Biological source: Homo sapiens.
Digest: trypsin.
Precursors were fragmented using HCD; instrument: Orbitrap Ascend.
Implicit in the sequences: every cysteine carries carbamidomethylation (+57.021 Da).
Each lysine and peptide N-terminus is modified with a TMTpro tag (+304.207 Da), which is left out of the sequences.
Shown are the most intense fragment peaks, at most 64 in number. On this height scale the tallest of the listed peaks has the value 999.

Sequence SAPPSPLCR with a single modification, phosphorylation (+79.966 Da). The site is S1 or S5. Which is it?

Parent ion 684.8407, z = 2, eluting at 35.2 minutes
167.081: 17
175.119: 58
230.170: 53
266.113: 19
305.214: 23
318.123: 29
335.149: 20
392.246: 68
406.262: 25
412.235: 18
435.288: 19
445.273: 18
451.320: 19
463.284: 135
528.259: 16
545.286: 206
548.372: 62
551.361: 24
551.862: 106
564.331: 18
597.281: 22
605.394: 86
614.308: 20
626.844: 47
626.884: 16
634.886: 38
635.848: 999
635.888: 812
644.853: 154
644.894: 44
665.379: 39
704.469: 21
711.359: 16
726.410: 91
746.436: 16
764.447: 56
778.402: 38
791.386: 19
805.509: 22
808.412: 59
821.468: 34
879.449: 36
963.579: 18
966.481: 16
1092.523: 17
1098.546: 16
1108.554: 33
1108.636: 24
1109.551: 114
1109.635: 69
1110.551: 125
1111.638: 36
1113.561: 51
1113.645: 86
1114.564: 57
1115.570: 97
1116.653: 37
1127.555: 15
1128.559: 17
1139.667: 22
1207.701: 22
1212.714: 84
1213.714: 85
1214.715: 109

Result: site S5, SAPPS[Phospho]PLCR. What is seen for b_1 at 392.246 and b_2 at 463.284 fits S5 and does not fit S1.

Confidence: 0.90
Assigned peaks: precursor-H3PO4^2 = 635.848; y_4 = 545.286; b_2 = 463.284; b_5-H3PO4 = 726.410; b_1 = 392.246; y_7-H3PO4 = 808.412; y_1 = 175.119; y_8-H3PO4 = 879.449; y_2-NH3 = 318.123; intact tag = 305.214; y_2 = 335.149; y_5-H3PO4 = 614.308; a_2 = 435.288; b_2-H2O = 445.273; y_6-H3PO4 = 711.359; y_4-NH3 = 528.259